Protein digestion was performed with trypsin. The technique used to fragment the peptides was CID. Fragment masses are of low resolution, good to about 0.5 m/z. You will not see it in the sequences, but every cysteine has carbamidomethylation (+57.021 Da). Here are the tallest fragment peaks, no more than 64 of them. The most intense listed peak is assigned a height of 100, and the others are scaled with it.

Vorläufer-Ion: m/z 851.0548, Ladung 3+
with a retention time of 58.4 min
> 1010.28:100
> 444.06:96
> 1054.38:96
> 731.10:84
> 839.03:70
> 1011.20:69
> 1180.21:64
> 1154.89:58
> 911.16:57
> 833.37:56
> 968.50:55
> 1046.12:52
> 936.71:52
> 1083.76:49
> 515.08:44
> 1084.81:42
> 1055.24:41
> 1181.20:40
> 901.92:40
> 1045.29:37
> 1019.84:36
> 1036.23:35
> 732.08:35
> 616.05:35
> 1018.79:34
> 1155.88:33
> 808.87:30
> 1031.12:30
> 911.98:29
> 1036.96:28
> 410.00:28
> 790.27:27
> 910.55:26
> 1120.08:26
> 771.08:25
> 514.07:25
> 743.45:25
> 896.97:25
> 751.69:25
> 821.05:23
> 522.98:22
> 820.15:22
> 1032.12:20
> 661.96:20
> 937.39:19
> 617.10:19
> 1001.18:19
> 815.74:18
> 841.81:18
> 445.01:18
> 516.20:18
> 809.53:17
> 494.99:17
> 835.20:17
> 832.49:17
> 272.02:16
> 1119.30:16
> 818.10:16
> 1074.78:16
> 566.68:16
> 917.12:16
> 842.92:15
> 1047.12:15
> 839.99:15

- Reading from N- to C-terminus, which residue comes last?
  Arginine (R).

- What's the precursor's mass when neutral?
  The neutral mass is 2550.143 Da, from (m/z − 1.00728) × 3.

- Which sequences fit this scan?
  #1 EIAAFFGQTSHETTGGWDTAPDGR, probability 99%

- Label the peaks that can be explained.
  m/z 444.06: y4
m/z 445.01: y4 13C
m/z 514.07: b5-18
m/z 515.08: y5
m/z 516.20: y5 13C
m/z 566.68: y11^2
m/z 616.05: y6
m/z 731.10: y7
m/z 732.08: y7 13C
m/z 751.69: b14-18^2
m/z 808.87: b16-18^2
m/z 818.10: b16^2
m/z 911.16: b17^2
m/z 917.12: y8
m/z 936.71: y18^2
m/z 968.50: b18^2
m/z 1010.28: y19^2
m/z 1018.79: b19^2
m/z 1031.12: y10
m/z 1032.12: y10 13C
m/z 1054.38: b20^2
m/z 1083.76: y20^2
m/z 1119.30: y21^2
m/z 1154.89: y22^2

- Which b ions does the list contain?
  b16, b17, b18, b19 and b20.

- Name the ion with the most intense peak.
  m/z 1010.28 is identified as y19^2, representing the last 19 residues (FGQTSHETTGGWDTAPDGR), charge 2+.

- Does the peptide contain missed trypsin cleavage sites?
  It has none.